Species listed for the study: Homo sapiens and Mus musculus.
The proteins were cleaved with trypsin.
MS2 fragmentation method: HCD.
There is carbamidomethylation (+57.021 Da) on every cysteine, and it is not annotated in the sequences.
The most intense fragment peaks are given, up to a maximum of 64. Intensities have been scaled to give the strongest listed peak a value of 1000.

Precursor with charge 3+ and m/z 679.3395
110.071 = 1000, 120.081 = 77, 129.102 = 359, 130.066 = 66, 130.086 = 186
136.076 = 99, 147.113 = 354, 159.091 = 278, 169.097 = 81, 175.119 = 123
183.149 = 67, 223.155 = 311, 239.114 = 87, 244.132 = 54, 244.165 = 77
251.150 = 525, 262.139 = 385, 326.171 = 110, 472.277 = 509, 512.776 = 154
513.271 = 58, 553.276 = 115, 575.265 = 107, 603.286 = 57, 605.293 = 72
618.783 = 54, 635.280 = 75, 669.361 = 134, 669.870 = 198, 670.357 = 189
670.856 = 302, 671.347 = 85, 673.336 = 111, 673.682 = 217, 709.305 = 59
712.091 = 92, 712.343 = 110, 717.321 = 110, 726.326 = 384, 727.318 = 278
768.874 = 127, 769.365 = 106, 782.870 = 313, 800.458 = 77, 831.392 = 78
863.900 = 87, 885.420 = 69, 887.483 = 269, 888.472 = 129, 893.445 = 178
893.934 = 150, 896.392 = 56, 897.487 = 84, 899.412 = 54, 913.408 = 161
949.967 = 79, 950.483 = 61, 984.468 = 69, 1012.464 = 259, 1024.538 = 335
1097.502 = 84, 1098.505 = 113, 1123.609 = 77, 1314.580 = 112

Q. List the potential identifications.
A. {"HLCTNTWVHSTNIPIDK": "99%"}

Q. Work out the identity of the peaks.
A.
  110.07 imm(H)
  251.15 b2
  472.28 y4
  262.14 y2
  726.33 b12++
  129.10 y1-H2O
  147.11 y1
  1024.54 y9
  782.87 b13++
  223.16 a2
  727.32 b6
  159.09 imm(W)
  887.48 y8
  1012.46 b8
  130.09 y1-NH3
  512.78 y9++
  673.34 parent-H2O+++
  326.17 int. PID
  717.32 b12-H2O++
  575.27 b9++
  949.97 y16++
  831.39 b14++
  1123.61 y10
  984.47 a8
  709.31 b6-H2O
  618.78 b10++
  244.13 y2-H2O

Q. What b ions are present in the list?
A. b2, b6, b8, b9, b10, b12, b13 and b14.

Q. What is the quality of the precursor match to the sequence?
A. Expected m/z 679.3388; deviation +1.0 ppm.

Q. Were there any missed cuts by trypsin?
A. Missed sites: 0.